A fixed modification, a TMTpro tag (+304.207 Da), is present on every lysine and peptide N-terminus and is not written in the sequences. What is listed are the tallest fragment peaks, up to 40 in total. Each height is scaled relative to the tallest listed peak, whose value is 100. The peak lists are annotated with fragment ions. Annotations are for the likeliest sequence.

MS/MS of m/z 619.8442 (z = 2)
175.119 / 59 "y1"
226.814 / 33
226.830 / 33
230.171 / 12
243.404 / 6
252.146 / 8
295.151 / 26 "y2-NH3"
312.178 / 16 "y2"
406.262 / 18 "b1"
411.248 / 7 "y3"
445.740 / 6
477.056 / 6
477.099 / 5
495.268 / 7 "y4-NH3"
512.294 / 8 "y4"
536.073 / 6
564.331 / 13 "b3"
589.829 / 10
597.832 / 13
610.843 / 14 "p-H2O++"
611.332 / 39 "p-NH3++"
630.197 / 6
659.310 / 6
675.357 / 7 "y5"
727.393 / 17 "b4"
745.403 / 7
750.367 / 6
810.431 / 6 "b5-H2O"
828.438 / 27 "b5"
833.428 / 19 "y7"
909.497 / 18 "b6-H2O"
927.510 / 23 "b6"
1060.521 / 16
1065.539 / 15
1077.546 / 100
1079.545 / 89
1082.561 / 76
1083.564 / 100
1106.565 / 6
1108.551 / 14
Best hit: TSAYTVHR 0.99
Modifications: only the fixed ones | Calculated monoisotopic mass: 1237.6740 Da | Intensity explained: 36% | Backbone bonds with an ion: 6 of 7 | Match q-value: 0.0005 | Protein: Acetyl-CoA acyltransferase (Bd1835, Q6MM13) | Species: Bdellovibrio bacteriovorus | Neutral mass: 1237.674 Da | Order taken from the database: S2-A3

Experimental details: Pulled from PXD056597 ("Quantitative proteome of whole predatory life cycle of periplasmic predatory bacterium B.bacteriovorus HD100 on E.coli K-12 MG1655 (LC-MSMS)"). Sample source (organism): Bdellovibrio bacteriovorus HD100. Conditions of this sample: strain: HD100 and K-12 MG1655; material: cell pellet; genotype: wild type; medium: Ca/HEPES buffer. Protein cleavage by trypsin. Instrument | Orbitrap Fusion Lumos.